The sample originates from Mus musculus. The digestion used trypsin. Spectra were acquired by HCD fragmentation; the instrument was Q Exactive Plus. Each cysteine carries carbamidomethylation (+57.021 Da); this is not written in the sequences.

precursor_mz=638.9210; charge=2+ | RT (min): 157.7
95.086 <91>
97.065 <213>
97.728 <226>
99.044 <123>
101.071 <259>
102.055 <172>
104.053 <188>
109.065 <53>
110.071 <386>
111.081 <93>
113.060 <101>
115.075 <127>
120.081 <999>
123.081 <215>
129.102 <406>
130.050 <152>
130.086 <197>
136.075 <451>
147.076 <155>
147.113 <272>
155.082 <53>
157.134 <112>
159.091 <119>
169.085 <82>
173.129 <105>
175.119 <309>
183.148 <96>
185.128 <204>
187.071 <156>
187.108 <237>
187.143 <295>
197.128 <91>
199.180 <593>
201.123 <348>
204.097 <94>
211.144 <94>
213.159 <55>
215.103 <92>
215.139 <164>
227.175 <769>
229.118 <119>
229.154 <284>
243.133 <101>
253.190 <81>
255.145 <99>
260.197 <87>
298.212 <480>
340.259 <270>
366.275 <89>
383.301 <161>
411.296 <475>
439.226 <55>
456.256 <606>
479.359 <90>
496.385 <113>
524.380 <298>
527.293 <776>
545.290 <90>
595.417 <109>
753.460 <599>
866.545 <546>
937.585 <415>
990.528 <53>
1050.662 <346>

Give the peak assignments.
{"175.119": "y1 +R", "456.256": "y4 +PSP", "527.293": "y5 +A", "753.460": "y7 +LL", "866.545": "y8 +L", "937.585": "y9 +A", "1050.662": "y10 +L", "227.175": "b2 +LL", "340.259": "b3 +L", "411.296": "b4 +A", "524.380": "b5 +L", "255.145": "y2-17", "439.226": "y4-17", "199.180": "a2", "383.301": "a4", "496.385": "a5", "157.134": "internal LA-28", "185.128": "internal LA", "298.212": "internal LLA"}

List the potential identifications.
LLLALLLAPSPR (99%)

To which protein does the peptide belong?
Proline-, glutamic acid- and leucine-rich protein 1 (Pelp1, Q9DBD5), residues 583 to 594.

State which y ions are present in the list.
y1, y4, y5, y7, y8, y9 and y10.

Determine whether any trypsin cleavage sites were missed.
No, none.

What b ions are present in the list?
b2, b3, b4 and b5.